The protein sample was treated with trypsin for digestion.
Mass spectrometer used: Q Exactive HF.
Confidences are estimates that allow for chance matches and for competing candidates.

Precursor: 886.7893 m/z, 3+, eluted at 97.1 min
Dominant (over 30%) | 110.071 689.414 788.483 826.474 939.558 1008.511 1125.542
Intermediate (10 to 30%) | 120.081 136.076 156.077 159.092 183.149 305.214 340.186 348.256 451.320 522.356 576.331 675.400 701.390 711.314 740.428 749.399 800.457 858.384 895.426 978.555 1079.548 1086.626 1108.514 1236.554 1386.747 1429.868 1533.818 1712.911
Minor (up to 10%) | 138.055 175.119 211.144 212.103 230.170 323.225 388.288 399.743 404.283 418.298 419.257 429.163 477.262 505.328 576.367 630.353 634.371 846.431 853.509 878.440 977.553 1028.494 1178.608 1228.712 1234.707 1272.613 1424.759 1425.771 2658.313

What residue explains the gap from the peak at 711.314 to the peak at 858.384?
Observed 147.070, residue mass 147.068, matched to phenylalanine (F).

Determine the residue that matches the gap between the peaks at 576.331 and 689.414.
The residue matching the gap of 113.083 is leucine or isoleucine (L/I), residue mass 113.084.

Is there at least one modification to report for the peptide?
Yes, the following: a TMTpro tag on the N-terminus.

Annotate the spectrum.
y1 +H 156.077, y6 711.314, y7 +F 858.384, y9 +GI 1028.494, y10 +P 1125.542, y11 +F 1272.613, b3 +[TMTpro]-EAA 576.331, b4 +L 689.414, b5 +H 826.474, b6 +I 939.558, b7 +F 1086.626, b9 +WN 1386.747, b10 +F 1533.818, y10-NH3 1108.514, immonium H 110.071, immonium F 120.081, immonium W 159.092, tag ion 305.214

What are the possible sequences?
[TMTpro]-EAALHIFWNFPGIFGNQQQH
Reliability: 0.99

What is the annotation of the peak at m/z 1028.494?
Identity of m/z 1028.494: y9 - the last 9 residues (GIFGNQQQH), charge 1+.